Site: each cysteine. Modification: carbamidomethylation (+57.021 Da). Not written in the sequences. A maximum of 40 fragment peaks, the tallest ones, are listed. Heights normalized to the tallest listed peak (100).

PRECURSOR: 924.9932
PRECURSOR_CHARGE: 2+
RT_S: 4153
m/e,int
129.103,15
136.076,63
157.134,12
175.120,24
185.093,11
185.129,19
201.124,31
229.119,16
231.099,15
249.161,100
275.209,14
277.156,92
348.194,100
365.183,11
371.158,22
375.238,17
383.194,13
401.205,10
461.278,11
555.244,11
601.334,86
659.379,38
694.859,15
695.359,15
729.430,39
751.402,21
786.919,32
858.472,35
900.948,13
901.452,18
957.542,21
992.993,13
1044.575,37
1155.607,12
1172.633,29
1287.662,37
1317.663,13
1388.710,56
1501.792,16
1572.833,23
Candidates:
* YIALTDQSVEKPESLR | high, 99%
Mods: none
Chemical formula: C81H133N21O28
Precursor mass error: +4.8 ppm
Share of listed intensity explained: 82%
Bond coverage: 12 of 15
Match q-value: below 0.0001
Protein's organism: Candida albicans
Stretches of unproven order: Y1-I2, P12-E13, S14-L15
Ions assigned: 249.161 a2 | 348.194 b3 | 277.156 b2 | 601.334 y5 | 136.076 Imm-Y | 1388.710 y12 | 729.430 y6 | 1044.575 y9 | 1287.662 y11 | 858.472 y7 | 786.919 y14²⁺ | 201.124 int. SL | 1172.633 y10 | 175.120 y1 | 1572.833 y14 | 751.402 y13²⁺ | 957.542 y8 | 185.129 int. IA | 375.238 y3 | 229.119 int. VE | 1501.792 y13 | 694.859 y12²⁺ | 695.359 y12²⁺ isotope | 1155.607 y10-NH3 | 157.134 int. IA-CO | 461.278 b4 | 401.205 int. ALTD

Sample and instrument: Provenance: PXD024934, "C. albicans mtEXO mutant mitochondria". The biological source of the sample is Candida albicans. Conditions of this sample: material: isolated mitochondria; extract: FASP trypsin digest. The protease here was trypsin. Which instrument and fragmentation? LTQ Orbitrap Elite and HCD.